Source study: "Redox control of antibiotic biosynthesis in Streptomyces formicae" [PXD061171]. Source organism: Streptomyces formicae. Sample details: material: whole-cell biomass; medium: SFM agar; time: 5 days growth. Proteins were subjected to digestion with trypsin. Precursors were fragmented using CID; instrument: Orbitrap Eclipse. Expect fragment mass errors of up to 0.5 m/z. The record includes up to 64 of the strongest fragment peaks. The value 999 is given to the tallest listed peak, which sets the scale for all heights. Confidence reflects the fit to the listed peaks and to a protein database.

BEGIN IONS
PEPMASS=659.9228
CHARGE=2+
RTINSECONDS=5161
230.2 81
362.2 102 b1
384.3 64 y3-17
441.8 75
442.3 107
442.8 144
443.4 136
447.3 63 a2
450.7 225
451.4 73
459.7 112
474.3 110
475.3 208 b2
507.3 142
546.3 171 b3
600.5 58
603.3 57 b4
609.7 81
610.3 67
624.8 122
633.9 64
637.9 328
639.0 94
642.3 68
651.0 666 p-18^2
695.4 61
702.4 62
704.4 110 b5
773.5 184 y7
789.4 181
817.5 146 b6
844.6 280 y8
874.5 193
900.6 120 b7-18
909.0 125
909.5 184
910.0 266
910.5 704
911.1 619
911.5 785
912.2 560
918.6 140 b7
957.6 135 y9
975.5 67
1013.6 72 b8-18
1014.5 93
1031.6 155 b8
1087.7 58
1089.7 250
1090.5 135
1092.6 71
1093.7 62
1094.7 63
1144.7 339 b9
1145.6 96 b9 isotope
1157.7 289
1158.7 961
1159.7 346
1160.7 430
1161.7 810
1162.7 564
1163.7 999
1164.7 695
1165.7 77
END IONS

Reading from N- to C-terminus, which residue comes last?
R (arginine).

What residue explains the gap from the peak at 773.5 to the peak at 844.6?
A difference of 71.1 is observed; it matches alanine (A), residue mass 71.0.

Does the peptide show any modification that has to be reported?
Yes, modified as follows: a TMTpro tag on the N-terminus.

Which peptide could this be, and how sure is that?
- [TMTpro]-GLAGTLTLLR [high]

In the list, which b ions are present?
b1, b2, b3, b4, b5, b6, b7, b8 and b9.

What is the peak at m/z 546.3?
The ion b3 accounts for m/z 546.3: the first 3 residues (GLA), charge 1+.

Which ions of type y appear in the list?
y7, y8 and y9.

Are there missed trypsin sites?
Missed sites: 0.